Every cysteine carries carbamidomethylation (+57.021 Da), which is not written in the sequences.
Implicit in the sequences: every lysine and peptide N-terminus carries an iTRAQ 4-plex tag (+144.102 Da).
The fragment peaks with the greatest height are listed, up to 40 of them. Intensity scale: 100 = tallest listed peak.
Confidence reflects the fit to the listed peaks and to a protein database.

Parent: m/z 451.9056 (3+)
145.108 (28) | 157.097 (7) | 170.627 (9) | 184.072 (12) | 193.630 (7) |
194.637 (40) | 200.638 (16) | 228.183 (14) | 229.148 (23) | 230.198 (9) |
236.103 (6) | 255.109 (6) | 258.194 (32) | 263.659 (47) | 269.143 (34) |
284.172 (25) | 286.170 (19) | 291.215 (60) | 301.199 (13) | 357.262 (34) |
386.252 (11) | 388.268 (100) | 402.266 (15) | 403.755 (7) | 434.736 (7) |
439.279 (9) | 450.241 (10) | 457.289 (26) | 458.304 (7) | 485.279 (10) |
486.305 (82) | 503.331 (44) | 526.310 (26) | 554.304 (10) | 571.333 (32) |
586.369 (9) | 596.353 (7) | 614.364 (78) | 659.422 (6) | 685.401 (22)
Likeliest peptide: LVEQANS[Phospho]PK
P(correct): 99%
Next best: none
Calculated monoisotopic mass: 1352.6945 Da
Mass error: +0.4 ppm
Matched intensity: 64%
Bond coverage: 7 of 8
Protein's organism: Homo sapiens
Observed mass: 1352.695 Da
Stretches of unproven order: N6-S7
Ions assigned:
388.27: y2
486.31: b3
614.36: b4
291.22: y1
194.64: y2^2+
357.26: b2
571.33: y4-H3PO4
258.19: b1
145.11: cleaved tag
457.29: y3-H3PO4
229.15: y3-H3PO4^2+
685.40: b5
286.17: y4-H3PO4^2+
450.24: y7-H3PO4^2+
586.37: a4
230.20: a1
596.35: b4-H2O

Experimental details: Sample origin: Homo sapiens. Quantitative phosphoproteomics comparing a metastatic clone of the colorectal cancer cell line HCT116 with its non-metastatic parent clone. Experimental condition: strain: HCT116; material: cells; extract: IMAC phosphopeptide enrichment; itraq mix: metastatic clone (116, 117) and non-metastatic parent clone (114, 115). Digestion of the proteins employed trypsin. The instrument in this experiment was LTQ Orbitrap Velos.